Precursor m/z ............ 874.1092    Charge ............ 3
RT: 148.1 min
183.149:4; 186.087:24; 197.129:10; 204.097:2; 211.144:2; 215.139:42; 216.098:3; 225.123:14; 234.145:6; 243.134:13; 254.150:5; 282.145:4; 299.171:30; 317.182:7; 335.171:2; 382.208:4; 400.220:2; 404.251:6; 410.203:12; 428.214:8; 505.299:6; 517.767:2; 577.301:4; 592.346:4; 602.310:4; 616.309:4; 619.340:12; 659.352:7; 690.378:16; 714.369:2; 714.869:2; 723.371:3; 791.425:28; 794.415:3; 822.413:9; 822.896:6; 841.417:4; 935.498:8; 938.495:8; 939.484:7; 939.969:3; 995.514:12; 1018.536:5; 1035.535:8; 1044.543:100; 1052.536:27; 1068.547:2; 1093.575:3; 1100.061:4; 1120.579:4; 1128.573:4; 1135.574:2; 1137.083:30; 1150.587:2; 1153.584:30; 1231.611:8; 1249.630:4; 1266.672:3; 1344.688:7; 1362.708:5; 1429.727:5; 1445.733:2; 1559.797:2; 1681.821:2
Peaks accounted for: PI-CO internal at 183.149, GQ internal at 186.087, PI internal at 211.144, a2 at 215.139, NT internal at 216.098, b2-H2O at 225.123, y2 at 234.145, b2 at 243.134, b3-H2O at 282.145, LGQ internal at 299.171, a4 at 400.220, y4 at 404.251, b4-H2O at 410.203, b4 at 428.214, y5 at 505.299, y11-H2O++ at 517.767, y12++ at 577.301, y6-NH3 at 602.310, y6 at 619.340, y7 at 690.378, y8 at 791.425, y16++ at 841.417, y9 at 938.495, y10 at 995.514, y11 at 1052.536, y12-H2O at 1135.574, y12 at 1153.584, y13-NH3 at 1249.630, y13 at 1266.672, y14 at 1429.727, y16 at 1681.821
Best candidate: ELGQPIIM[Carbamidomethyl]HDYITGGFTANTGLSK (prob. 40%)

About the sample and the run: Digest: trypsin. For these measurements the instrument was Q Exactive and fragmentation was done by HCD.